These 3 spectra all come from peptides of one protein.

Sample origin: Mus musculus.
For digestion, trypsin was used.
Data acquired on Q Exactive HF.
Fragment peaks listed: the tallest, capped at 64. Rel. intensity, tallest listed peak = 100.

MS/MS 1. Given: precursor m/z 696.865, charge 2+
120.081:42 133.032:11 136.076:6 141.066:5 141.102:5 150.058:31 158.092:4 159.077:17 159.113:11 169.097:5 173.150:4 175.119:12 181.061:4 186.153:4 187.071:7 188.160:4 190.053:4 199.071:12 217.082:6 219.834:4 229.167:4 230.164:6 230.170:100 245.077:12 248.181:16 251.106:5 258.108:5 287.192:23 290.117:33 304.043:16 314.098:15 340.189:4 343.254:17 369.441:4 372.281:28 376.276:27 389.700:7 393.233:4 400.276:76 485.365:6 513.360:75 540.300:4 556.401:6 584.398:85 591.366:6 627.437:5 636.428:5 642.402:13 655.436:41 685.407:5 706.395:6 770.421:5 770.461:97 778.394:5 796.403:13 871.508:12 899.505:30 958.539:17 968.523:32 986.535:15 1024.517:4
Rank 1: [TMT6plex]-GILAADESVGTM
Estimated confidence: 99%
Fragment ions:
| m/z | ion |
|---|---|
| 141.066 | int GT-H2O |
| 150.058 | y(1)+ |
| 159.077 | int GT |
| 187.071 | int AD |
| 199.071 | int ES-H2O |
| 217.082 | int ES |
| 230.170 | tag ion |
| 245.077 | int DE |
| 251.106 | y(2)+ |
| 258.108 | int AAD |
| 287.192 | b(1)+ |
| 290.117 | y(3)-H2O+ |
| 372.281 | a(2)+ |
| 400.276 | b(2)+ |
| 485.365 | a(3)+ |
| 513.360 | b(3)+ |
| 556.401 | a(4)+ |
| 584.398 | b(4)+ |
| 627.437 | a(5)+ |
| 655.436 | b(5)+ |
| 770.461 | b(6)+ |
| 871.508 | a(7)+ |
| 899.505 | b(7)+ |
| 958.539 | a(8)+ |
| 968.523 | b(8)-H2O+ |
| 986.535 | b(8)+ |

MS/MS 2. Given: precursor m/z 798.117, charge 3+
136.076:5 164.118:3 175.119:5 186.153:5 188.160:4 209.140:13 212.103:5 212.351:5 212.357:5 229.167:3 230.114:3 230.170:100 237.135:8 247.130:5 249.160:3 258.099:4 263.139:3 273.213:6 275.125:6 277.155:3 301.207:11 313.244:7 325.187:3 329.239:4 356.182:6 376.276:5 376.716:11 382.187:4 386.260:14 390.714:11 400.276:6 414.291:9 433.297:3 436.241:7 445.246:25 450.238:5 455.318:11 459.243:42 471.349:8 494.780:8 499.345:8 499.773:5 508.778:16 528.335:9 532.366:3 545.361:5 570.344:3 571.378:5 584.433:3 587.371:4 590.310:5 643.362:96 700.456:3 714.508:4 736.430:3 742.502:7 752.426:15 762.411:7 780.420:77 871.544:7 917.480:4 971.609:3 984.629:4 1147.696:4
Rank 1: [TMT6plex]-ALNDHHVYLEGTLLK[TMT6plex]PN
Estimated confidence: 99%
Fragment ions:
| m/z | ion |
|---|---|
| 136.076 | immonium Y |
| 209.140 | int HV-CO |
| 212.103 | y(2)-H2O+ |
| 230.114 | y(2)+ |
| 230.170 | tag ion |
| 237.135 | int HV |
| 247.130 | int HH-CO |
| 249.160 | int YL-CO |
| 263.139 | int VY |
| 273.213 | a(1)+ |
| 275.125 | int HH |
| 277.155 | int YL |
| 301.207 | b(1)+ |
| 390.714 | b(5)++ |
| 414.291 | b(2)+ |
| 450.238 | b(6)-H2O++ |
| 455.318 | int K[TMT6plex]P |
| 459.243 | b(6)++ |
| 471.349 | int LK[TMT6plex] |
| 499.773 | b(7)-H2O++ |
| 508.778 | b(7)++ |
| 528.335 | b(3)+ |
| 570.344 | y(3)-NH3+ |
| 584.433 | int LLK[TMT6plex] |
| 587.371 | y(3)+ |
| 590.310 | b(8)++ |
| 643.362 | b(4)+ |
| 700.456 | y(4)+ |
| 752.426 | a(5)+ |
| 762.411 | b(5)-H2O+ |
| 780.420 | b(5)+ |
| 917.480 | b(6)+ |
| 971.609 | y(7)+ |

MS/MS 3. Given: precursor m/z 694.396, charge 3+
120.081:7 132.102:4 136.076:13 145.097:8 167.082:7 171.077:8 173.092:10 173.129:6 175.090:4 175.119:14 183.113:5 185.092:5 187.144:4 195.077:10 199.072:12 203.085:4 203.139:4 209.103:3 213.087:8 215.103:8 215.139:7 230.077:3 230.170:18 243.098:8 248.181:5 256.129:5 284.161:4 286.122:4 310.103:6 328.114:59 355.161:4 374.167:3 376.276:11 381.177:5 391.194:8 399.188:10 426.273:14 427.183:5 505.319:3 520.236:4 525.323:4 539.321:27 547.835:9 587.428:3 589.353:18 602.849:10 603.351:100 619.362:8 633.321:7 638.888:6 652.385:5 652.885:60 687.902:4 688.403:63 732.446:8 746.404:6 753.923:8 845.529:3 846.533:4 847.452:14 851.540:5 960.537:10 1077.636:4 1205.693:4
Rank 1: [TMT6plex]-K[TMT6plex]YTPEQVAMATVTAL
Estimated confidence: 99%
Fragment ions:
| m/z | ion |
|---|---|
| 132.102 | y(1)+ |
| 136.076 | immonium Y |
| 145.097 | int AT-CO |
| 173.092 | int AT |
| 175.090 | int AM-CO |
| 203.085 | int AM |
| 203.139 | y(2)+ |
| 230.170 | tag ion |
| 355.161 | int PEQ |
| 426.273 | b(3)++ |
| 539.321 | b(5)++ |
| 587.428 | b(1)+ |
| 603.351 | b(6)++ |
| 652.885 | b(7)++ |
| 688.403 | b(8)++ |
| 753.923 | b(9)++ |
| 851.540 | b(3)+ |
| 1077.636 | b(5)+ |
| 1205.693 | b(6)+ |

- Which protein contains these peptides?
  Fructose-bisphosphate aldolase B (Aldob, Q91Y97).

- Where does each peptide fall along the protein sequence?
  GILAADESVGTM (29-40), ALNDHHVYLEGTLLKPN (216-232), KYTPEQVAMATVTAL (243-257).

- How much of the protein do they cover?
  Covered residues: 44/364 (12%).